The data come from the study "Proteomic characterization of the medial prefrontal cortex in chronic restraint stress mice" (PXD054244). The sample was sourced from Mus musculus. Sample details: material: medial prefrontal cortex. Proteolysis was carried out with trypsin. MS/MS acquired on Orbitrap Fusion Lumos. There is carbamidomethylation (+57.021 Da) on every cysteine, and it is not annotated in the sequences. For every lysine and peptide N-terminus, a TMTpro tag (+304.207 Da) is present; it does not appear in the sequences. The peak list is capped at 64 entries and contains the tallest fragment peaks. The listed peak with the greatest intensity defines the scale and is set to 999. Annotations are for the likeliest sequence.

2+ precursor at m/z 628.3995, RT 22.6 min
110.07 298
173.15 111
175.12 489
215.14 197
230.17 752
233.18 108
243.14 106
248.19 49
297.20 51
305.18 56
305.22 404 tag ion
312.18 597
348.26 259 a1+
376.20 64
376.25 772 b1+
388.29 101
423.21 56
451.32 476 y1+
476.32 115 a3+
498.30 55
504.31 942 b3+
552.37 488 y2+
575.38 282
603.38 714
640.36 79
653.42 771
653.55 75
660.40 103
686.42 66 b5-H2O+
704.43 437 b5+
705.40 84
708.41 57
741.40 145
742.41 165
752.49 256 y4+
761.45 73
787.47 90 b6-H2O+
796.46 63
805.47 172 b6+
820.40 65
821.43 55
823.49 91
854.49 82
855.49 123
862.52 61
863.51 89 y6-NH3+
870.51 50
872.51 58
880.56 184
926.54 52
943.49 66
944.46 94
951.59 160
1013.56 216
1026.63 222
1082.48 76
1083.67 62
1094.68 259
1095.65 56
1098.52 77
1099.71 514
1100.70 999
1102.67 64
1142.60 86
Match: AAGSLTK, probability 80%
Neutral mass: 1254.784 Da